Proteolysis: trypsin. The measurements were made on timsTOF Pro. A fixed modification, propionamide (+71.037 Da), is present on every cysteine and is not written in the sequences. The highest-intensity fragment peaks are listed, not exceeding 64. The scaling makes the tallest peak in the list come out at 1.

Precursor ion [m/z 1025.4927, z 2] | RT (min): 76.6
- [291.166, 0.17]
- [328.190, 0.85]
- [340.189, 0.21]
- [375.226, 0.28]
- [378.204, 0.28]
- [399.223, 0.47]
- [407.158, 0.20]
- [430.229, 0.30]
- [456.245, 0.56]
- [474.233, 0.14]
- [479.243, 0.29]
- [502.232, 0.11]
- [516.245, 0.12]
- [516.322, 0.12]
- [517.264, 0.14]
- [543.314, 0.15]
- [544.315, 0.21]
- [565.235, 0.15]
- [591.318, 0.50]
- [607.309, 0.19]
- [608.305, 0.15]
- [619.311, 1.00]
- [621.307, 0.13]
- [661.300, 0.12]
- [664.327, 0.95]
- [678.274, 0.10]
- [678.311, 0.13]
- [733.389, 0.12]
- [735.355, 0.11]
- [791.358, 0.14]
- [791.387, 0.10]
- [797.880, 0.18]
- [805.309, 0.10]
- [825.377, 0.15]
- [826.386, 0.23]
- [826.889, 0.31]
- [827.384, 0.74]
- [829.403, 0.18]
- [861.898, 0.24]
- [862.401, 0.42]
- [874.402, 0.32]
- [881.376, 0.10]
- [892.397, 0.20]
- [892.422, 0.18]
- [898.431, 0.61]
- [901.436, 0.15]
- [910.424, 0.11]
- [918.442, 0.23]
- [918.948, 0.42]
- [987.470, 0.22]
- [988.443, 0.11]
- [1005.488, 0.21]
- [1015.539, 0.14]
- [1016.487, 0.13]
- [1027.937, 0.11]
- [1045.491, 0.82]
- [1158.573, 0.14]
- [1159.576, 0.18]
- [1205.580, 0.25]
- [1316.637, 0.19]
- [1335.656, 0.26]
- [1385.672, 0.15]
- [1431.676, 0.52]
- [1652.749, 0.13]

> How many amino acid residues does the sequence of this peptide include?
Number of residues: 20.

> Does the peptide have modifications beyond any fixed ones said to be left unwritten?
Yes, list deamidation on N7.

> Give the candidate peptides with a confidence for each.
{"DVLAGYN[Deamidated]GTIFAYGQTSSGK": "99%"}

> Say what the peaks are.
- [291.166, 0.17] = y_3
- [328.190, 0.85] = b_3
- [340.189, 0.21] = ?
- [375.226, 0.28] = ?
- [378.204, 0.28] = y_4
- [399.223, 0.47] = b_4
- [407.158, 0.20] = internal AGYN[Deamidated]
- [430.229, 0.30] = ?
- [456.245, 0.56] = b_5
- [474.233, 0.14] = ?
- [479.243, 0.29] = y_5
- [502.232, 0.11] = ?
- [516.245, 0.12] = ?
- [516.322, 0.12] = ?
- [517.264, 0.14] = ?
- [543.314, 0.15] = ?
- [544.315, 0.21] = ?
- [565.235, 0.15] = ?
- [591.318, 0.50] = ?
- [607.309, 0.19] = y_6
- [608.305, 0.15] = ?
- [619.311, 1.00] = b_6
- [621.307, 0.13] = y_12-H2O(2+)
- [661.300, 0.12] = ?
- [664.327, 0.95] = y_7
- [678.274, 0.10] = ?
- [678.311, 0.13] = ?
- [733.389, 0.12] = ?
- [735.355, 0.11] = ?
- [791.358, 0.14] = b_8
- [791.387, 0.10] = ?
- [797.880, 0.18] = y_15(2+)
- [805.309, 0.10] = ?
- [825.377, 0.15] = ?
- [826.386, 0.23] = y_16(2+)
- [826.889, 0.31] = y_16(2+) iso1
- [827.384, 0.74] = y_8
- [829.403, 0.18] = ?
- [861.898, 0.24] = y_17(2+)
- [862.401, 0.42] = y_17(2+) iso1
- [874.402, 0.32] = b_9-H2O
- [881.376, 0.10] = ?
- [892.397, 0.20] = b_9
- [892.422, 0.18] = ?
- [898.431, 0.61] = y_9
- [901.436, 0.15] = ?
- [910.424, 0.11] = ?
- [918.442, 0.23] = y_18(2+)
- [918.948, 0.42] = y_18(2+) iso1
- [987.470, 0.22] = b_10-H2O
- [988.443, 0.11] = b_10-NH3
- [1005.488, 0.21] = b_10
- [1015.539, 0.14] = ?
- [1016.487, 0.13] = precursor-H2O(2+)
- [1027.937, 0.11] = ?
- [1045.491, 0.82] = y_10
- [1158.573, 0.14] = y_11
- [1159.576, 0.18] = y_11 iso1
- [1205.580, 0.25] = b_12-H2O
- [1316.637, 0.19] = y_13
- [1335.656, 0.26] = ?
- [1385.672, 0.15] = ?
- [1431.676, 0.52] = y_14
- [1652.749, 0.13] = ?

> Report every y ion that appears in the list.
y3, y4, y5, y6, y7, y8, y9, y10, y11, y13, y14, y15, y16, y17 and y18.

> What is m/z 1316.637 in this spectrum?
Peak m/z 1316.637 -> y_13: the last 13 residues (GTIFAYGQTSSGK), charge 1+.

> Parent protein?
Kinesin heavy chain isoform 5A (KIF5A, Q12840), residues 73 to 92.

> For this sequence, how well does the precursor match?
The error is +0.9 ppm relative to the theoretical m/z of 1025.4918.